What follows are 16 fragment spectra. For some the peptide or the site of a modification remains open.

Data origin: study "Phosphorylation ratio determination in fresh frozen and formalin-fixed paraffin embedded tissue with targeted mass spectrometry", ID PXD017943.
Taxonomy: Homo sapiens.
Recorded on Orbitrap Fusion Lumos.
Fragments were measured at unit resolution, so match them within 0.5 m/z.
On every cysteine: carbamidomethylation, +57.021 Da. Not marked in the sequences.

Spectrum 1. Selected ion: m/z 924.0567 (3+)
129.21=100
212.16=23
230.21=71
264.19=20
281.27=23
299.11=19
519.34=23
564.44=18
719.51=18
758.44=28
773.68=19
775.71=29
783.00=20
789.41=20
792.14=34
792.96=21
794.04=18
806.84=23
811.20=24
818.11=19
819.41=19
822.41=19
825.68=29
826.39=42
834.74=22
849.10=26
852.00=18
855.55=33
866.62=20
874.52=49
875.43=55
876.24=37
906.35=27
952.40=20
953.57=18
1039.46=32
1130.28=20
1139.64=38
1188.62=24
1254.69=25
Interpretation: unknown

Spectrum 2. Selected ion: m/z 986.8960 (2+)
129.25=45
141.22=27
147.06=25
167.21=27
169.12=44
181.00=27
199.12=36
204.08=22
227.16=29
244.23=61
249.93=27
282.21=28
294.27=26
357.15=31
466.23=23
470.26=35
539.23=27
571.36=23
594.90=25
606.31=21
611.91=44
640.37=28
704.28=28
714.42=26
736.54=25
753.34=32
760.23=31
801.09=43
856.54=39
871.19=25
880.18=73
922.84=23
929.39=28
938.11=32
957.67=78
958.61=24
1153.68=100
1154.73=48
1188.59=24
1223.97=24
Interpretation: SAES[Phospho]PTS[Phospho]PVTSETGSTFK
Chance of being right: 65%
Could also be: S[Phospho]AESPTS[Phospho]PVTSETGSTFK (25%)
The site of the modification is ambiguous.
Source protein: A-kinase anchor protein 12 (AKAP12, Q02952)
Residues: 280-297
Interpreted peaks, assuming the first:
129.25=45 y1-H2O
141.22=27 b2-H2O
147.06=25 y1
167.21=27 none
169.12=44 none
181.00=27 none
199.12=36 none
204.08=22 none
227.16=29 none
244.23=61 none
249.93=27 none
282.21=28 none
294.27=26 y2
357.15=31 b4-H3PO4
466.23=23 none
470.26=35 none
539.23=27 y5
571.36=23 none
594.90=25 none
606.31=21 none
611.91=44 y12-H3PO4^2+
640.37=28 y6
704.28=28 none
714.42=26 none
736.54=25 none
753.34=32 none
760.23=31 y14^2+
801.09=43 none
856.54=39 y8
871.19=25 none
880.18=73 none
922.84=23 none
929.39=28 none
938.11=32 parent-H3PO4^2+
957.67=78 y9
958.61=24 y9 13C
1153.68=100 y11
1154.73=48 y11 13C
1188.59=24 none
1223.97=24 none

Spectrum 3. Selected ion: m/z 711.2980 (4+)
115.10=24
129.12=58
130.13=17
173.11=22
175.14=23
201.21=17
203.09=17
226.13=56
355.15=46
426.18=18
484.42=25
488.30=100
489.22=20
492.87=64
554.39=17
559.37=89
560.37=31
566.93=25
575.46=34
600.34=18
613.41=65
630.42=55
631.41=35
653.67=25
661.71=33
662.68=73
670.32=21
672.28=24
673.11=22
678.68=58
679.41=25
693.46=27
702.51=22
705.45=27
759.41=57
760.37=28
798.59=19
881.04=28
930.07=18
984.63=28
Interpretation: unidentified

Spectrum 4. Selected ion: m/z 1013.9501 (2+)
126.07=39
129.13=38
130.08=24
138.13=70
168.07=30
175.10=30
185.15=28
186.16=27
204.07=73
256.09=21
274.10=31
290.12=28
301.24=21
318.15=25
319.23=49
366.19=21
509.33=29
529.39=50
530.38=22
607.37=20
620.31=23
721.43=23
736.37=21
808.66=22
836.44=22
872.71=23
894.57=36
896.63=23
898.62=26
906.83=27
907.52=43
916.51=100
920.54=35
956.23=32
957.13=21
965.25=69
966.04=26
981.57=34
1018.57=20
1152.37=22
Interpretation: none found

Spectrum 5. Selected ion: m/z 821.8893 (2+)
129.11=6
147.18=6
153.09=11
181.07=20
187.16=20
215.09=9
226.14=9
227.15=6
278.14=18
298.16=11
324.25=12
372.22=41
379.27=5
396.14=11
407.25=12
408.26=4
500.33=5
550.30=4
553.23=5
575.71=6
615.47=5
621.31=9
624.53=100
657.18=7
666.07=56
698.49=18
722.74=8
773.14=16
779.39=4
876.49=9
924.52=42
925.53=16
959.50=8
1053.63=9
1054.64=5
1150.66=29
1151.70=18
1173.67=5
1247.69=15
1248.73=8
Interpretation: TIT[Phospho]PPEPEPTGAPQK
Chance of being right: 90%
Could also be: T[Phospho]ITPPEPEPTGAPQK (5%)
The site of the modification is ambiguous.
Modifications: phosphorylation on T3
Bonds covered: 9 of 14
Source protein: Breast carcinoma-amplified sequence 1 (BCAS1, O75363)
Residues: 480-494
Interpreted peaks, assuming the first:
129.11=6 y1-H2O
147.18=6 y1
153.09=11 none
181.07=20 none
187.16=20 a2
215.09=9 b2
226.14=9 none
227.15=6 none
278.14=18 none
298.16=11 b3-H3PO4
324.25=12 none
372.22=41 y3
379.27=5 none
396.14=11 b3
407.25=12 none
408.26=4 none
500.33=5 y5
550.30=4 none
553.23=5 none
575.71=6 y11^2+
615.47=5 y12-H2O^2+
621.31=9 b6-H3PO4
624.53=100 y12^2+
657.18=7 none
666.07=56 y13-H3PO4^2+
698.49=18 y7
722.74=8 y14-H3PO4^2+
773.14=16 parent-H3PO4^2+
779.39=4 none
876.49=9 none
924.52=42 y9
925.53=16 y9 13C
959.50=8 none
1053.63=9 y10
1054.64=5 y10 13C
1150.66=29 y11
1151.70=18 y11 13C
1173.67=5 b12-H3PO4
1247.69=15 y12
1248.73=8 y12 13C

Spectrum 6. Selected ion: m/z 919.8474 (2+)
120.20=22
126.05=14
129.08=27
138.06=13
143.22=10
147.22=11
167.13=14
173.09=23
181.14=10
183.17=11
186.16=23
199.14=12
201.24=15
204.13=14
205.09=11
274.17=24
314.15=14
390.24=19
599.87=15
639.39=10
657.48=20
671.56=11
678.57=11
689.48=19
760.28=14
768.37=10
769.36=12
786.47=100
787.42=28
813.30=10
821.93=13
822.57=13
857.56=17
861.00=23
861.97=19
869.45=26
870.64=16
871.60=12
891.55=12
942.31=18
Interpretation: SLEDS[Phospho]PYT[Phospho]PPSDSQR
Chance of being right: 70%
Could also be: S[Phospho]LEDSPYT[Phospho]PPSDSQR (10%)
The site of the modification is ambiguous.
Interpreted peaks, assuming the first:
120.20=22 none
126.05=14 none
129.08=27 none
138.06=13 none
143.22=10 none
147.22=11 none
167.13=14 none
173.09=23 a2
181.14=10 none
183.17=11 b2-H2O
186.16=23 none
199.14=12 none
201.24=15 b2
204.13=14 none
205.09=11 none
274.17=24 none
314.15=14 none
390.24=19 y3
599.87=15 none
639.39=10 none
657.48=20 none
671.56=11 none
678.57=11 none
689.48=19 y6
760.28=14 none
768.37=10 y7-H2O
769.36=12 none
786.47=100 y7
787.42=28 y7 13C
813.30=10 none
821.93=13 none
822.57=13 none
857.56=17 none
861.00=23 none
861.97=19 none
869.45=26 y8-H3PO4
870.64=16 y8-H3PO4 13C
871.60=12 none
891.55=12 none
942.31=18 none

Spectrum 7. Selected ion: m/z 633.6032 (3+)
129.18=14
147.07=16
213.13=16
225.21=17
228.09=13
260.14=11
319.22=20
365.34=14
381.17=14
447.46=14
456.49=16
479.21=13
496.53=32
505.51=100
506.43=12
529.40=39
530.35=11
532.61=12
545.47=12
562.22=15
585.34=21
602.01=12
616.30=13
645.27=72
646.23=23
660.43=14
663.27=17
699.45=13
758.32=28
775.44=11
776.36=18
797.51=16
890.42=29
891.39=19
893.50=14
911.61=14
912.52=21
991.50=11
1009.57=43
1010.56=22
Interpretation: SHSS[Phospho]PSLNPDTS[Phospho]PITAK
Chance of being right: 40%
Could also be: SHSS[Phospho]PSLNPDT[Phospho]SPITAK (30%); SHS[Phospho]SPSLNPDTS[Phospho]PITAK (10%); SHS[Phospho]SPSLNPDT[Phospho]SPITAK (10%)
The site of the modification is ambiguous.
Source protein: PH and SEC7 domain-containing protein 3 (PSD3, Q9NYI0)
Residues: 1009-1025
Interpreted peaks, assuming the first:
129.18=14 y1-H2O
147.07=16 y1
213.13=16 none
225.21=17 b2
228.09=13 none
260.14=11 none
319.22=20 y3
365.34=14 none
381.17=14 b4-H3PO4
447.46=14 none
456.49=16 none
479.21=13 b4
496.53=32 y9-H2O^2+
505.51=100 y9^2+
506.43=12 none
529.40=39 y5
530.35=11 y5 13C
532.61=12 none
545.47=12 none
562.22=15 y10^2+
585.34=21 none
602.01=12 none
616.30=13 none
645.27=72 b6-H2O
646.23=23 b6-H2O 13C
660.43=14 none
663.27=17 b6
699.45=13 y7-H3PO4
758.32=28 b7-H2O
775.44=11 none
776.36=18 b7
797.51=16 y7
890.42=29 b8
891.39=19 b8 13C
893.50=14 none
911.61=14 none
912.52=21 y8
991.50=11 y9-H2O
1009.57=43 y9
1010.56=22 y9 13C

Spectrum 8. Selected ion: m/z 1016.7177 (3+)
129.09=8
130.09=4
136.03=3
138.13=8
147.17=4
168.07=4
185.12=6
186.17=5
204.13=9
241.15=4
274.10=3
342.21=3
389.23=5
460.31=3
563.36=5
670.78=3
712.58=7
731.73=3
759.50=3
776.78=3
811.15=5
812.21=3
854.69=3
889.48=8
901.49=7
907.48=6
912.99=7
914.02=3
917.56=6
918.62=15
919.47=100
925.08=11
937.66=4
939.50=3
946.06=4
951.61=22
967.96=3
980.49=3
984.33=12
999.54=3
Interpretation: no reliable match

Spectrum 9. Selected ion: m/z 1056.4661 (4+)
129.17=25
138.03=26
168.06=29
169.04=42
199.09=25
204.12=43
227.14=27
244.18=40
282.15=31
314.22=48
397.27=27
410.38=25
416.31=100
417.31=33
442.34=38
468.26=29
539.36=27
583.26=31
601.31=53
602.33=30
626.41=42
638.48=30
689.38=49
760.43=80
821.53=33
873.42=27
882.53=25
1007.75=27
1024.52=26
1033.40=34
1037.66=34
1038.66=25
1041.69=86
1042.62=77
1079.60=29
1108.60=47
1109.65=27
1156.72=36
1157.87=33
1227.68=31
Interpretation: unassigned

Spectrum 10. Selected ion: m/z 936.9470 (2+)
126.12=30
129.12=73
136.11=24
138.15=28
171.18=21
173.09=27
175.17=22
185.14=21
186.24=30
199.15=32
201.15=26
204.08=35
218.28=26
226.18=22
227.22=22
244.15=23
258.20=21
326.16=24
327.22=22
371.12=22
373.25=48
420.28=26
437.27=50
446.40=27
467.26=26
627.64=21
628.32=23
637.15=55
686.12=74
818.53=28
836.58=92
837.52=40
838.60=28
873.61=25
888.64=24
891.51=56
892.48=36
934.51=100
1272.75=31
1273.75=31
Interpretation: no confident match

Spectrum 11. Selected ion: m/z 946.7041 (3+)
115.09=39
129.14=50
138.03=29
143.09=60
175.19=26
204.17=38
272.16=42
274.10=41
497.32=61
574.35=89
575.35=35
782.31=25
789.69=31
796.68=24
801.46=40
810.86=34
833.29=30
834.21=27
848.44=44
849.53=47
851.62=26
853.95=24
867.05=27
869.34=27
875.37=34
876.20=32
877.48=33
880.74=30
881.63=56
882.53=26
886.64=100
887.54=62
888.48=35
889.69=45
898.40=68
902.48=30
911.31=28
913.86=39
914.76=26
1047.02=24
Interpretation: no peptide assigned

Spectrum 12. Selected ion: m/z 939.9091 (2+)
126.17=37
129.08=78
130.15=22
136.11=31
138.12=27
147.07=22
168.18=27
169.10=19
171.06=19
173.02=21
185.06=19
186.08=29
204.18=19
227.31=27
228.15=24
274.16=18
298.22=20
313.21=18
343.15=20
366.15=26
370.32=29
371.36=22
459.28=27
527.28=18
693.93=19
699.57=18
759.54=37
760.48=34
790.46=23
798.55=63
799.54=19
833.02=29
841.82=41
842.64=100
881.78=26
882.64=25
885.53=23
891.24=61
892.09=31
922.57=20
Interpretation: no confident match

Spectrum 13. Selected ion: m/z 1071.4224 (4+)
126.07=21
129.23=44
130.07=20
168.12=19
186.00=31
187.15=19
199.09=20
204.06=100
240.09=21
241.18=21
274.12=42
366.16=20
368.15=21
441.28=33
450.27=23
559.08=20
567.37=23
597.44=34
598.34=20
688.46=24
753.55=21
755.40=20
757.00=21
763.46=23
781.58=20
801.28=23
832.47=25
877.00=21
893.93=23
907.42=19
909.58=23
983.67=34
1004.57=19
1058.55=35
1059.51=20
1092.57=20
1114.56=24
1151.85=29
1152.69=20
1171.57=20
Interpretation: no peptide assigned

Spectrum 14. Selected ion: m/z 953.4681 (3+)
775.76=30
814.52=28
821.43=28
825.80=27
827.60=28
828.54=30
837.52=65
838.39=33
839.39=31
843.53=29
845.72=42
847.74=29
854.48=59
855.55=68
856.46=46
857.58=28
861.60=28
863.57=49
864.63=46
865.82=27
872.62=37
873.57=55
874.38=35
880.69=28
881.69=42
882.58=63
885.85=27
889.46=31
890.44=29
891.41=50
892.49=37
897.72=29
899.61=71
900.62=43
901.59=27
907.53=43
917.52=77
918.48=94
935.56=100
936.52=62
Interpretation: not identified

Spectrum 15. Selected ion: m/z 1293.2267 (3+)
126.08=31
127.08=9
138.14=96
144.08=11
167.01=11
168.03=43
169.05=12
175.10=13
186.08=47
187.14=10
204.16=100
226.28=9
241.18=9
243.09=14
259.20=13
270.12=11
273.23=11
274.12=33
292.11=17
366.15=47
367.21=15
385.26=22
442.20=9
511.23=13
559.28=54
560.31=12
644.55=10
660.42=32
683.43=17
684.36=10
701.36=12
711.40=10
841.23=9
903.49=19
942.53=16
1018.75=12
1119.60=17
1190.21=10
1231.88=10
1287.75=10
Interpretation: unknown

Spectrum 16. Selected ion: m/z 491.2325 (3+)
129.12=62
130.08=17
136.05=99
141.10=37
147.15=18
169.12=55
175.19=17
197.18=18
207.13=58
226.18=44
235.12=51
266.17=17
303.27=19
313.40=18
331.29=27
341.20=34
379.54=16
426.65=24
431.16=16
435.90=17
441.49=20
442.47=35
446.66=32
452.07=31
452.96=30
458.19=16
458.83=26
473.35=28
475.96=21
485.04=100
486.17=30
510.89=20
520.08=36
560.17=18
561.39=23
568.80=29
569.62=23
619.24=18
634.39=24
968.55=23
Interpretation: YATPAPSAKSS[Phospho]PSK
Chance of being right: 75%
Could also be: YATPAPSAKS[Phospho]SPSK (20%)
The site of the modification is ambiguous.
Source protein: Dihydropyrimidinase-related protein 1 (CRMP1, Q14194)
Residues: 512-525
Interpreted peaks, assuming the first:
129.12=62 y1-H2O
130.08=17 none
136.05=99 imm(Y)
141.10=37 none
147.15=18 y1
169.12=55 none
175.19=17 none
197.18=18 none
207.13=58 a2
226.18=44 none
235.12=51 b2
266.17=17 none
303.27=19 none
313.40=18 y3-H2O
331.29=27 y3
341.20=34 none
379.54=16 none
426.65=24 none
431.16=16 none
435.90=17 none
441.49=20 none
442.47=35 none
446.66=32 none
452.07=31 none
452.96=30 none
458.19=16 none
458.83=26 parent-H3PO4^3+
473.35=28 none
475.96=21 y9-H2O^2+
485.04=100 y9^2+
486.17=30 none
510.89=20 none
520.08=36 y11-H3PO4^2+ or y10^2+
560.17=18 none
561.39=23 none
568.80=29 y11^2+
569.62=23 none
619.24=18 y12^2+
634.39=24 none
968.55=23 y9